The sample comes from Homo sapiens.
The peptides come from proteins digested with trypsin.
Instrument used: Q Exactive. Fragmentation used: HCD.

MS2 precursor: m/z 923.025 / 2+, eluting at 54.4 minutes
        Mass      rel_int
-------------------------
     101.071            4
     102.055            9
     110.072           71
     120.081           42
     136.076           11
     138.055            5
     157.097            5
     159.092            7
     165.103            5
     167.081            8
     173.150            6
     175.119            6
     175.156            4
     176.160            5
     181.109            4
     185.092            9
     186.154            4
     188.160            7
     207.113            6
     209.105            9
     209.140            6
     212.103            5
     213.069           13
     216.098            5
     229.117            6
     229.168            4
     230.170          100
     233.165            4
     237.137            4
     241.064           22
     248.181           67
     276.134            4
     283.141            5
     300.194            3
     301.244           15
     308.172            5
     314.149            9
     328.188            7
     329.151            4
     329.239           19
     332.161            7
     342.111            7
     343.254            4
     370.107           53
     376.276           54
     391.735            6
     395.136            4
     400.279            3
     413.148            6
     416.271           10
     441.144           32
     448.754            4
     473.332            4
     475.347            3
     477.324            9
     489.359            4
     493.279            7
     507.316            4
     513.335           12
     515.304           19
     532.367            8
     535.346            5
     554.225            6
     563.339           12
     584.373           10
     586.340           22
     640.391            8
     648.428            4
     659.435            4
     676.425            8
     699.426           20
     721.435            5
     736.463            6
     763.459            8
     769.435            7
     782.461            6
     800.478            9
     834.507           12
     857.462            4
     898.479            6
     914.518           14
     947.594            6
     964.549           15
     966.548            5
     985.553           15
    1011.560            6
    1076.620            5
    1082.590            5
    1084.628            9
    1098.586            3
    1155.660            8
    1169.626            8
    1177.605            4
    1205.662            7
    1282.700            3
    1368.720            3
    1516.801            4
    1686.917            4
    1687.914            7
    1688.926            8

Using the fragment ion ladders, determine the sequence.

Precursor at m/z 923.025 and 2+, hence neutral mass 1844.035 Da.

Reading the y ions from the C-terminus, with water plus a proton (19.018) as the start:
y1 376.276: +357.258 = K(+229.16)
y2 477.324: +101.048 = T
y3 640.391: +163.067 = Y
y4 769.435: +129.044 = E
y5 898.479: +129.044 = E
y6 1011.560: +113.081 = L/I
y7 1082.590: +71.030 = A
y8 1169.626: +87.036 = S
y9 1282.700: +113.074 = L/I
y11 1516.801: +234.101 = possibly A + Y, or F + S, or H + P (order not shown)
Step from the final y ion to the whole peptide (MH+): 328.24 = V with the terminal +229.16

b ions in order from the N-terminus, measured from a proton (1.007):
b1 329.239: +328.232 = V with the terminal +229.16
b2 416.271: +87.032 = S
b3 563.339: +147.068 = F
b4 676.425: +113.086 = L/I
b5 763.459: +87.034 = S
b6 834.507: +71.048 = A
b7 947.594: +113.087 = L/I
b8 1076.620: +129.026 = E
b9 1205.662: +129.042 = E
b10 1368.720: +163.058 = Y
How far from the last b ion to MH+ minus water? 458.31 = possibly K(+229.16) + T (order not shown)

The spectrum is assigned to (+229.16)-VSFLSALEEYTK(+229.16), calculated mass 1844.034 Da. Telling L from I takes more than these masses.

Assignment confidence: near certain
Matched peaks:
m/z 102.055: imm. E
m/z 120.081: imm. F
m/z 136.076: imm. Y
m/z 230.170: whole tag
m/z 301.244: a1
m/z 329.239: b1
m/z 376.276: y1
m/z 416.271: b2
m/z 477.324: y2
m/z 535.346: a3
m/z 563.339: b3
m/z 640.391: y3
m/z 648.428: a4
m/z 676.425: b4
m/z 763.459: b5
m/z 769.435: y4
m/z 834.507: b6
m/z 898.479: y5
m/z 914.518: parent-17(2+)
m/z 947.594: b7
m/z 1011.560: y6
m/z 1076.620: b8
m/z 1082.590: y7
m/z 1169.626: y8
m/z 1205.662: b9
m/z 1282.700: y9
m/z 1368.720: b10
m/z 1516.801: y11